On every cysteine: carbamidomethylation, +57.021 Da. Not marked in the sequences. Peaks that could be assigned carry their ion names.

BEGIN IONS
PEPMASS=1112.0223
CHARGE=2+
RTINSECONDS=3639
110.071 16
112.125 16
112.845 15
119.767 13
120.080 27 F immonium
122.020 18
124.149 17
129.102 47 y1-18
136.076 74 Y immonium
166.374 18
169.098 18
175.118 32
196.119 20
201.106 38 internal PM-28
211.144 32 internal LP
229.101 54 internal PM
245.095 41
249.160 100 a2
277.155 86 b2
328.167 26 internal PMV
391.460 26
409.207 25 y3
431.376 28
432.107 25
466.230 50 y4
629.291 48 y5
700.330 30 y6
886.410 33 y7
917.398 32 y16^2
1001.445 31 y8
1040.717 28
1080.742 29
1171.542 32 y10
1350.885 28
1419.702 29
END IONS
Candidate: IYLPMVGM[Oxidation]MGIDWAYGFDK 45%; or IYLPMVGMM[Oxidation]GIDWAYGFDK 30%; or IYLPM[Oxidation]VGMMGIDWAYGFDK 25%

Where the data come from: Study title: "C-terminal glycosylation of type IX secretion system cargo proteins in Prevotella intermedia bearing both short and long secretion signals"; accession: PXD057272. Organism(s): Prevotella intermedia ATCC 25611 = DSM 20706. Recorded for this sample: strain: ATCC 25611; medium: brain-heart infusion and tryptic soy broth with hemin, vitamin K and cysteine; time: 24 h growth. The digesting enzyme was trypsin. MS instrument: Orbitrap Fusion Lumos.